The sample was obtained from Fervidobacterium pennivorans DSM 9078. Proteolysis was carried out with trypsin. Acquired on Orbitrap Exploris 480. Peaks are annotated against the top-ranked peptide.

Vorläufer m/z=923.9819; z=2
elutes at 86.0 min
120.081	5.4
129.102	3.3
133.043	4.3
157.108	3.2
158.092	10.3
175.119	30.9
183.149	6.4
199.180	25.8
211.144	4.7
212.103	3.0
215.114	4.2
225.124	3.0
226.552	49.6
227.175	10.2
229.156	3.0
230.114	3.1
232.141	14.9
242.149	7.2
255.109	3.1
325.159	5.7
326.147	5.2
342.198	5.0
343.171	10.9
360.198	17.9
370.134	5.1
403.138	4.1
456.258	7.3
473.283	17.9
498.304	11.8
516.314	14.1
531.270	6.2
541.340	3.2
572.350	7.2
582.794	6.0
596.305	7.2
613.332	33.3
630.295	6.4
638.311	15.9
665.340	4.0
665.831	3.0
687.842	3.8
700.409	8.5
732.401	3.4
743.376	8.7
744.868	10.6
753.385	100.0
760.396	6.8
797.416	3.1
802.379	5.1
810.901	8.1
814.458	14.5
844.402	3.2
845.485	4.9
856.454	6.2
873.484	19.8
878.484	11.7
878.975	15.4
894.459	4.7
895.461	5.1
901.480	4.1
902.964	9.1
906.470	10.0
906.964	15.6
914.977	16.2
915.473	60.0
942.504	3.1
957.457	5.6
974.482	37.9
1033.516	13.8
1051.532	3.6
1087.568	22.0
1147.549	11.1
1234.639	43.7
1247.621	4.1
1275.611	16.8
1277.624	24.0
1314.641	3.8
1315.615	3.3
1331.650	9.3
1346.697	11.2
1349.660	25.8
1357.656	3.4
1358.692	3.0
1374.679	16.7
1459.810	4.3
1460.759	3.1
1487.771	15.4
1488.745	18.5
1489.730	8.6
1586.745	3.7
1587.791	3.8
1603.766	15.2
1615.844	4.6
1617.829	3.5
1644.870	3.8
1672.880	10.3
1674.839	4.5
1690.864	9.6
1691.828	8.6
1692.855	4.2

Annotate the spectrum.
753.39 (y12^2), 915.47 (parent-NH3^2), 1234.64 (y10), 974.48 (y8), 613.33 (b5), 175.12 (y1), 199.18 (a2), 1349.66 (y11), 1087.57 (y9), 873.48 (b7), 1488.75 (y12-NH3), 360.20 (y3), 473.28 (y4), 1275.61 (b10), 1374.68 (b11), 914.98 (parent-H2O^2), 638.31 (b10^2), 1487.77 (b12), 1603.77 (y13-NH3), 232.14 (y2), 814.46 (y7), 1033.52 (b8), 498.30 (b4), 1346.70 (a11), 1147.55 (b9), 343.17 (y3-NH3), 744.87 (y12-NH3^2), 158.09 (y1-NH3), 227.18 (b2), 1331.65 (y11-H2O), 743.38 (b6-NH3), 700.41 (y6), 810.90 (y13^2), 456.26 (y4-NH3), 572.35 (y5), 242.15 (internal-LQ), 596.31 (b5-NH3), 760.40 (b6), 856.45 (b7-NH3), 957.46 (y8-NH3), 120.08 (Imm-F), 802.38 (y13-NH3^2), 342.20 (b3), 845.49 (a7), 1615.84 (b13), 133.04 (Imm-C(cam)), 215.11 (y2-NH3), 403.14 (internal-C(cam)NQ), 1247.62 (a10), 687.84 (b11^2), 732.40 (a6), 1357.66 (b11-NH3), 157.11 (y1-H2O), 797.42 (y7-NH3)

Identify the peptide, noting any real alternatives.
LIDRDFIC(cam)NQVLQGR - 0.99

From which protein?
ABC-type dipeptide transport system, periplasmic component (Ferpe_1462, H9UDD8), residues 345 to 359.